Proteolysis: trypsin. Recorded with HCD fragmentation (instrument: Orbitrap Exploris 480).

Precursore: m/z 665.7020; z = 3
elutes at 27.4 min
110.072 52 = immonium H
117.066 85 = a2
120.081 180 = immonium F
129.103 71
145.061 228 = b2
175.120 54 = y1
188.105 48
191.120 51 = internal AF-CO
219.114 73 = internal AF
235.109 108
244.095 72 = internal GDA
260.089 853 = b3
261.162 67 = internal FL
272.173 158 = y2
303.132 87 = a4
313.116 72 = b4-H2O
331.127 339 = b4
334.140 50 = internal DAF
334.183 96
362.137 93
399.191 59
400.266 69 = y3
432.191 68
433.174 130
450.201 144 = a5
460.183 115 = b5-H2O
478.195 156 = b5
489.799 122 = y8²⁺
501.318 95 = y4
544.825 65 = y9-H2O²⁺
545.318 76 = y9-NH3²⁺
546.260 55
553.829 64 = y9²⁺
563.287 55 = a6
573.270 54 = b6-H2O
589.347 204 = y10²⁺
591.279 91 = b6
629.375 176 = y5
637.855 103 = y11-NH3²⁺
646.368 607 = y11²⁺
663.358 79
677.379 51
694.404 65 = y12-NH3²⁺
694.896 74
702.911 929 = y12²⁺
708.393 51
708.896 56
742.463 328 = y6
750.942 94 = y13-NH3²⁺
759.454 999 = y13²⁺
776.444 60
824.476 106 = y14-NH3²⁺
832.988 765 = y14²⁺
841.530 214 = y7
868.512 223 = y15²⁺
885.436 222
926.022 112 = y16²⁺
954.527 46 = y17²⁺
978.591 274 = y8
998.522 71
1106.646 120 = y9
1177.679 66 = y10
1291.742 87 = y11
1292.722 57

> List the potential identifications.
1) SGDAFLLNAQHVLQTKPR (confidence 99%)

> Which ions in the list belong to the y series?
y1, y2, y3, y4, y5, y6, y7, y8, y9, y10, y11, y12, y13, y14, y15, y16 and y17.

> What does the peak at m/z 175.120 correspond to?
Ion: y1. m/z: 175.120. Corresponds to the last residue (R), charge 1+.

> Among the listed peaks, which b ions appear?
b2, b3, b4, b5 and b6.